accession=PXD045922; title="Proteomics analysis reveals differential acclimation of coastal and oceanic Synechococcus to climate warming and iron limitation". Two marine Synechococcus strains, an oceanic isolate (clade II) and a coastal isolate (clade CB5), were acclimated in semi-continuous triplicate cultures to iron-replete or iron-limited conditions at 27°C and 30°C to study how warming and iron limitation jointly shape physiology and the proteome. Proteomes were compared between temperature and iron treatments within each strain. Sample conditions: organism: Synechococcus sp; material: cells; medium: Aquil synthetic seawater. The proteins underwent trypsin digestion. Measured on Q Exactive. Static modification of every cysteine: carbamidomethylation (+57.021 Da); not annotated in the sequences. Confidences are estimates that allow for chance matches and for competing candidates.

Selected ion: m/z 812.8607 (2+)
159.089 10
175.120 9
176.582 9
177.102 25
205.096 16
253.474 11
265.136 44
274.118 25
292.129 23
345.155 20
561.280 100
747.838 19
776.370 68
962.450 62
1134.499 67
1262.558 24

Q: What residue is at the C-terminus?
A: Arginine [R].

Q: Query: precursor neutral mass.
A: 1623.707 Da, the result of (m/z minus 1.00728) times 2.

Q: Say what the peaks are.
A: y(1)+ at 175.120 | y(5)+ at 561.280 | y(7)+ at 776.370 | y(8)+ at 962.450 | y(10)+ at 1134.499 | y(11)+ at 1262.558 | b(2)+ at 205.096 | b(3)+ at 292.129 | b(3)-H2O+ at 274.118 | b(4)-H2O+ at 345.155 | a(2)+ at 177.102 | immonium W at 159.089

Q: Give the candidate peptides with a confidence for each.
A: GFSAQGDWSQPASMR
Confidence in the match: almost certain, 99%

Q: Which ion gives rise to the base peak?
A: That's y(5)+ at m/z 561.280, in other words the last 5 residues (PASMR), charge 1+.

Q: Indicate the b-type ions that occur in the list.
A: b2 and b3.